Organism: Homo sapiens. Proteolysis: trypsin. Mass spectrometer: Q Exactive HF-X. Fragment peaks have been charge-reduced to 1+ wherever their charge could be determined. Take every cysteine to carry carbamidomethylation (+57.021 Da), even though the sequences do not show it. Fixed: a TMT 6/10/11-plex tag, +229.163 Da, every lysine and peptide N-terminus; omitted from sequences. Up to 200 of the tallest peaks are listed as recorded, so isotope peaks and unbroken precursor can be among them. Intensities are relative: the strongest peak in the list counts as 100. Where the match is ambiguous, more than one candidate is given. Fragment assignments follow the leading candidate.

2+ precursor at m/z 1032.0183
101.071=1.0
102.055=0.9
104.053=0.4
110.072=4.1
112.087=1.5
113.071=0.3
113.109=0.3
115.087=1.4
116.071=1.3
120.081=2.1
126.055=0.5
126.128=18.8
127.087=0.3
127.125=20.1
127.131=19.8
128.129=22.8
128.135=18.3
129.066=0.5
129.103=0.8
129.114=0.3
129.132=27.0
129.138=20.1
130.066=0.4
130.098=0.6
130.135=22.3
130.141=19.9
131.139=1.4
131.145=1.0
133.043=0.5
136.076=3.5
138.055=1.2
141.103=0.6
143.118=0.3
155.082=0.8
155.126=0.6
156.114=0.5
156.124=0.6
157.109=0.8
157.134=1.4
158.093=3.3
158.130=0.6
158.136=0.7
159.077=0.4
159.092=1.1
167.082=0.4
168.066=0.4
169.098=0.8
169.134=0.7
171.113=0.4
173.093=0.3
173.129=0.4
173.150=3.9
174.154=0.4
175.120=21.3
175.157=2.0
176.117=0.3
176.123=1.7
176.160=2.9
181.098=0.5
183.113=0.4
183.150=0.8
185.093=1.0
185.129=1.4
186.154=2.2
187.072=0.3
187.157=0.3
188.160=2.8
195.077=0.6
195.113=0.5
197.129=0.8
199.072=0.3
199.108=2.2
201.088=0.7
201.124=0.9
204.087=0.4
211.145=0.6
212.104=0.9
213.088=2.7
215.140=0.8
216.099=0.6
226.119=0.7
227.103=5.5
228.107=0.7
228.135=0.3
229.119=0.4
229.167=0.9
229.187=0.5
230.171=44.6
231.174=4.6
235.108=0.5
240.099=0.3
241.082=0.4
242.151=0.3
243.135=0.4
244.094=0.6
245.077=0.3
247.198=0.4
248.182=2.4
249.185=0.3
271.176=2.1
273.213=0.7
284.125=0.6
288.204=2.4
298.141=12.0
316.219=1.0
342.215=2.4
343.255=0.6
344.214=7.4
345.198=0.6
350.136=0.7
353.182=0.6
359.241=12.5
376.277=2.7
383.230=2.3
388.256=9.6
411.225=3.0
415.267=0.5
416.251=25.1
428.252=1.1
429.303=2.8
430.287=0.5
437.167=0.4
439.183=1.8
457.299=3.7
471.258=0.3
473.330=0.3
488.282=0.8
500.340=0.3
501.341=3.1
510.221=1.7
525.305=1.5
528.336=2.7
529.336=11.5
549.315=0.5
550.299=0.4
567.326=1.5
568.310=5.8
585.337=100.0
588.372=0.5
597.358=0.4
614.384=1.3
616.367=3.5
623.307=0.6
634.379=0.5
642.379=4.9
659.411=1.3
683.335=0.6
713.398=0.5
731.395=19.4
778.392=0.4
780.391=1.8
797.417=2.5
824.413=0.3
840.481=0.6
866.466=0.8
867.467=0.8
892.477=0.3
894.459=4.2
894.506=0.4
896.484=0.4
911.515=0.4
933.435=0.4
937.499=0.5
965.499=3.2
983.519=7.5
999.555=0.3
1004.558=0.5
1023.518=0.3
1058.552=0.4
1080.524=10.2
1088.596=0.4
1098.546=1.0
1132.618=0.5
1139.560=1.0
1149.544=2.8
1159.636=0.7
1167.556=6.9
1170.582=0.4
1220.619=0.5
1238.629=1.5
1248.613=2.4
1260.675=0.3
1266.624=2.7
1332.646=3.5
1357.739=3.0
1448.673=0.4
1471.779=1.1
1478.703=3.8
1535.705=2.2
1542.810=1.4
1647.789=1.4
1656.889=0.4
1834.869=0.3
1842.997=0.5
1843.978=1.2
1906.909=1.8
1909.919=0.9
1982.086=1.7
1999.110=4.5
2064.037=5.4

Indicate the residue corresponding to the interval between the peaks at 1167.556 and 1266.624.
The difference is 99.068, which corresponds to valine (V), residue mass 99.068.

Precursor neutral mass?
By the relation M = (m/z − 1.00728) × 2, M is 2062.022 Da.

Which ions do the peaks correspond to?
175.120 [y1 +R] | 288.204 [y2 +L] | 359.241 [y3 +A] | 488.282 [y4 +E] | 585.337 [y5 +P] | 797.417 [y7 +PD] | 896.484 [y8 +V] | 983.519 [y9 +S] | 1098.546 [y10 +D] | 1332.646 [y12 +YA] | 1647.789 [y15 +ISD] | 416.251 [b1 +W] | 529.336 [b2 +I] | 616.367 [b3 +S] | 731.395 [b4 +D] | 894.459 [b5 +Y] | 965.499 [b6 +A] | 1080.524 [b7 +D] | 1167.556 [b8 +S] | 1266.624 [b9 +V] | 1478.703 [b11 +PD] | 157.109 [y1-H2O] | 158.093 [y1-NH3] | 271.176 [y2-NH3] | 342.215 [y3-NH3] | 471.258 [y4-NH3] | 567.326 [y5-H2O] | 568.310 [y5-NH3] | 683.335 [y6-NH3] | 780.391 [y7-NH3] | 1149.544 [b8-H2O] | 1248.613 [b9-H2O] | 388.256 [a1] | 501.341 [a2] | 588.372 [a3] | 866.466 [a5] | 937.499 [a6] | 1139.560 [a8] | 1238.629 [a9] | 157.134 [AL-CO internal] | 159.077 [AD-CO internal] | 169.134 [VP-CO internal] | 173.093 [EA-CO internal] | 173.129 [IS-CO internal] | 183.113 [IS-H2O internal] | 185.093 [PD-CO internal] | 185.129 [AL internal] | 187.072 [AD internal] | 197.129 [VP internal] | 199.108 [PE-CO internal] | 201.088 [EA internal] | 201.124 [IS internal] | 213.088 [PD internal] | 227.103 [PE internal] | 235.108 [YA internal] | 298.141 [PEA internal] | 350.136 [DYA internal] | 411.225 [PEAL internal] | 437.167 [SDYA internal] | 439.183 [PDPE internal] | 510.221 [PDPEA internal] | 623.307 [PDPEAL internal] | 102.055 [imm. E] | 112.087 [imm. R-NH3] | 129.114 [imm. R] | 136.076 [imm. Y] | 159.092 [imm. W] | 230.171 [cleaved tag] | 126.128 [reporter] | 127.125 [reporter] | 127.131 [reporter] | 128.129 [reporter] | 128.135 [reporter] | 129.132 [reporter] | 129.138 [reporter] | 130.135 [reporter] | 130.141 [reporter] | 131.139 [reporter] | 131.145 [reporter] | 176.123 [y1 iso1] | 228.107 [PE internal iso1] | 231.174 [cleaved tag iso1] | 867.467 [a5 iso1]

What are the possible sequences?
* WISDYADSVPDPEALR (confidence 0.99)

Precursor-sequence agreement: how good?
The m/z calculates to 1032.0178, so the error is +0.5 ppm.